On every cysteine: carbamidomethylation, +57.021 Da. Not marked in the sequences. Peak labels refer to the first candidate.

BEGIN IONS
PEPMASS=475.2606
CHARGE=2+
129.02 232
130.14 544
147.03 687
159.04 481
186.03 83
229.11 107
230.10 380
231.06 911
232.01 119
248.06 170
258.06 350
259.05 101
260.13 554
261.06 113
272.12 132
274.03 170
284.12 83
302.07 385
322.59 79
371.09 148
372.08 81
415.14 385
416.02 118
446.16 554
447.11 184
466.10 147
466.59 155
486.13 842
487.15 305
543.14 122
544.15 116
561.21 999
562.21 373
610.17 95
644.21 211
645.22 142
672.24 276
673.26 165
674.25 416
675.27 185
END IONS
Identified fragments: 147.03 is y1 +K, 260.13 is y2 +L, 446.16 is y3 +W, 561.21 is y4 +D, 674.25 is y5 +I, 129.02 is y1-H2O, 258.06 is b2-H2O, 371.09 is b3-H2O, 486.13 is b4-H2O, 672.24 is b5-H2O, 248.06 is a2, 466.10 is p-H2O++, 159.04 is W immonium, 447.11 is y3 M+1, 487.15 is b4-H2O M+1, 562.21 is y4 M+1, 675.27 is y5 M+1
Suggested sequence: QFIDWLK
Certainty: 99%
Competing matches: none found
Mods: none | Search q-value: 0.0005 | Protein: DUF2488 family protein (Tery_4176, Q10X42) | Species: Trichodesmium erythraeum | Precursor neutral mass: 948.507 Da | Order not fixed by the main ion series: Q1-F2

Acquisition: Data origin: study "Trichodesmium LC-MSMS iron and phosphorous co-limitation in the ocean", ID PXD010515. The biological material was derived from Trichodesmium erythraeum IMS101. Sample details: strain: IMS101. The digesting enzyme was trypsin. Analysis was carried out on Orbitrap Fusion. The fragment scans are low resolution (about ±0.5 m/z).